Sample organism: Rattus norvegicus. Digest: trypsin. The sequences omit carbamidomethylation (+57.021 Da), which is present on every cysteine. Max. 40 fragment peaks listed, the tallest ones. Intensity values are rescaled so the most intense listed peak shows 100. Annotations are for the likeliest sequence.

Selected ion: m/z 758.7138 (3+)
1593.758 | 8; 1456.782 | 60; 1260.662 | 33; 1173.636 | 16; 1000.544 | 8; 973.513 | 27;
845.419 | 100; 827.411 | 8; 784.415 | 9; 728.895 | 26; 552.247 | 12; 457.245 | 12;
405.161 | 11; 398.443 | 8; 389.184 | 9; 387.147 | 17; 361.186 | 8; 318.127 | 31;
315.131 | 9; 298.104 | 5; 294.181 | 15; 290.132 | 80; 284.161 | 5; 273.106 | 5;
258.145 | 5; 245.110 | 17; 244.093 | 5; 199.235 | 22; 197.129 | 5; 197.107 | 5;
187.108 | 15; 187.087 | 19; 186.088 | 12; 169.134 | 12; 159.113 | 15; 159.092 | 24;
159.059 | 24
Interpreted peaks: 159.092 immonium W, 159.113 SV-CO internal, 169.134 PV-CO internal, 186.088 AN internal, 187.108 SV internal, 197.129 PV internal, 244.093 NE internal, 258.145 SVA internal, 284.161 PVS internal, 290.132 a_2, 294.181 y_2, 315.131 ANE internal, 318.127 b_2, 387.147 b_3-H2O, 389.184 PAGY internal, 405.161 b_3, 457.245 y_3, 552.247 PAGYY internal, 728.895 y_13++, 784.415 y_14-H2O++, 845.419 y_7, 973.513 y_8, 1173.636 y_10, 1260.662 y_11, 1456.782 y_13
Likeliest peptide: MWSVANEPVSSLKPAGYYFK [probable]
Modified residues: none | Elemental formula: C107H156N24O29S | Error: +0.2 ppm | Intensity explained: 81% | Bonds covered: 9 of 19 | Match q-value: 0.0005 | Protein match: Beta-glucuronidase (Gusb, P06760) | Species: Rattus norvegicus | Observed mass: 2273.120 Da | Termini: one end was not made by the enzyme